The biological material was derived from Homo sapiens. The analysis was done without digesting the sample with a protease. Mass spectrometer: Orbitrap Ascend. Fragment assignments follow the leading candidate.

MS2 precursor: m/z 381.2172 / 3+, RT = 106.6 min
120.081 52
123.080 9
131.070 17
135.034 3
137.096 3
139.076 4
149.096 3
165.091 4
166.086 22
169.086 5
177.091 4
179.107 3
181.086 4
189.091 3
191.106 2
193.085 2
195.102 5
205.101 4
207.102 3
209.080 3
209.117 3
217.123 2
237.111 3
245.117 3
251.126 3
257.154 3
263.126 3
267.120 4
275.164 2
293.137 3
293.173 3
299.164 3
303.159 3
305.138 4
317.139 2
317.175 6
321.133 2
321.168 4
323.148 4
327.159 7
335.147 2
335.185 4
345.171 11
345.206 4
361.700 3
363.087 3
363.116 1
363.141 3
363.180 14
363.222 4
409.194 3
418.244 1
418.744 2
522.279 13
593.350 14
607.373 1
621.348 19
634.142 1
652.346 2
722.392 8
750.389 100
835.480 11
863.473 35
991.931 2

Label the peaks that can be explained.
{"166.086": "y1", "409.194": "b3", "205.101": "b3^2", "522.279": "b4", "621.348": "b5", "750.389": "b6", "863.473": "b7", "139.076": "b2-NH3^2", "593.350": "a5", "722.392": "a6", "835.480": "a7", "120.081": "F immonium"}

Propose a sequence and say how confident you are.
#1 HRDIVELLF - almost certain, 99%

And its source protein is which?
Ankyrin repeat domain-containing protein 50 (ANKRD50, Q9ULJ7), residues 925 to 933.

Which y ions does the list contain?
y1.

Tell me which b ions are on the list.
b3, b4, b5, b6 and b7.